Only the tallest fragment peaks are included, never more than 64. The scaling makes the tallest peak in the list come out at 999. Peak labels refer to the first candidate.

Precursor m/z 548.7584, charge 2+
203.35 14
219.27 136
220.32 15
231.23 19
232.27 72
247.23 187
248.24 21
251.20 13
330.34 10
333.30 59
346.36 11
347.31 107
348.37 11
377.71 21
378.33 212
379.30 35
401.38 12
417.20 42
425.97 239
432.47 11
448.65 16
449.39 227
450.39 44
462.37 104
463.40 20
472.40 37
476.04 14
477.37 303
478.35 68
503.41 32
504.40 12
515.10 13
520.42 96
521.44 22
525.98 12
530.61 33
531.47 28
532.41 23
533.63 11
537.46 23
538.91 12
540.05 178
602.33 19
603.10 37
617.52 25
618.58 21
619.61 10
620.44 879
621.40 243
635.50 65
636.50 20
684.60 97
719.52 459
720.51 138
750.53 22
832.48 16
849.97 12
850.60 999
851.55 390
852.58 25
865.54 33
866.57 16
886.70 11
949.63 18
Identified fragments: 219.27 [a2] | 232.27 [y2] | 247.23 [b2] | 347.31 [y3] | 378.33 [b3] | 379.30 [b3 isotope] | 425.97 [y8++] | 449.39 [a4] | 462.37 [y4] | 463.40 [y4 isotope] | 477.37 [b4] | 478.35 [b4 isotope] | 520.42 [a5] | 540.05 [parent-H2O++] | 617.52 [b6-H2O] | 620.44 [y6] | 621.40 [y6 isotope] | 635.50 [b6] | 636.50 [b6 isotope] | 719.52 [y7] | 720.51 [y7 isotope] | 750.53 [b7] | 850.60 [y8] | 851.55 [y8 isotope] | 865.54 [b8] | 866.57 [b8 isotope]
Matches: {"FVMVASDDGR": "almost certain"}
Mods: none
Calculated mass: 1095.5019 Da
Matched intensity: 86%
Observed mass: 1095.502 Da
Residues whose order the peaks leave open: F1-V2, A5-S6, G9-R10

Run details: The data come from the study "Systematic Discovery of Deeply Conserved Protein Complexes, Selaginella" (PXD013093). The sample was taken from Selaginella moellendorffii. Recorded for this sample: run type: fraction series; material: green tissue; extract: native protein extract, size exclusion chromatography; fraction: SEC fraction 26. The peptides come from proteins digested with trypsin. Which instrument? Orbitrap Fusion Lumos. Expect fragment mass errors of up to 0.5 m/z.